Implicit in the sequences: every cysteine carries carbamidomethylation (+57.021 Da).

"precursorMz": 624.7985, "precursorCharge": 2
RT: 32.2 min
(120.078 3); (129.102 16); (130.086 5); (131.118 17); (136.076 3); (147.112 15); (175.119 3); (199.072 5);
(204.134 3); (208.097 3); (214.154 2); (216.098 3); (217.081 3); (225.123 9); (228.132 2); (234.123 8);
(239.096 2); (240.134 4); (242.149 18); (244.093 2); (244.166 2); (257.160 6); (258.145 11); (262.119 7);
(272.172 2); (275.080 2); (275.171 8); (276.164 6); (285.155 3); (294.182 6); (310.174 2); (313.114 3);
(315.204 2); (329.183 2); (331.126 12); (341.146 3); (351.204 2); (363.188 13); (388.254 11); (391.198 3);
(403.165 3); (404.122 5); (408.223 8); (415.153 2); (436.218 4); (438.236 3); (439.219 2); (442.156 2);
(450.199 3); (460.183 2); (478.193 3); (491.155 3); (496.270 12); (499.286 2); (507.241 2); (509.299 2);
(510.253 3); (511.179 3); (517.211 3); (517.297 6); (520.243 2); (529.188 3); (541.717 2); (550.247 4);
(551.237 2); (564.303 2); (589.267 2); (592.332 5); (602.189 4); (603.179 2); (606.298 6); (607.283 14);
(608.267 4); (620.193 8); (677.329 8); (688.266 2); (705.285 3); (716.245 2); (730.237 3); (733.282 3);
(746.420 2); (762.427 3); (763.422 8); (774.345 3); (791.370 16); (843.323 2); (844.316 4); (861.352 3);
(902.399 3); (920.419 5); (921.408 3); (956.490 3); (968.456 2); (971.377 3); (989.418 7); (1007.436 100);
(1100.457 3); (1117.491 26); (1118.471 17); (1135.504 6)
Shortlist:
1. IQSENCELQK, firm, 99%
Modifications: only the fixed ones
Explained intensity: 57%
Bond coverage: 9 of 9
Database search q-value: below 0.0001
Fragment assignments:
147.112: y1
275.171: y2
388.254: y3
517.297: y4
677.329: y5
791.370: y6
920.419: y7
1007.436: y8
1135.504: y9
242.149: b2
329.183: b3
129.102: y1-H2O
130.086: y1-NH3
257.160: y2-H2O
258.145: y2-NH3
499.286: y4-H2O
774.345: y6-NH3
902.399: y7-H2O
1117.491: y9-H2O
1118.471: y9-NH3
225.123: b2-NH3
843.323: b7-H2O
844.316: b7-NH3
214.154: a2
199.072: int(SE-H2O)
216.098: int(QS)
217.081: int(SE)
244.093: int(EN)
275.080: int(NC)
313.114: int(SEN-H2O)
331.126: int(SEN)
403.165: int(CEL)
404.122: int(ENC)
491.155: int(SENC)

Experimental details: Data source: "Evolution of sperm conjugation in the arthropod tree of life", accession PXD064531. Recorded for this sample: organism: Cuerna striata; material: spermatostyles (pooled from several males); extract: SDS-PAGE gel slice, in-gel tryptic digest; fraction: gel slice 2. Digestion protease: trypsin. MS instrument: Orbitrap Fusion Lumos.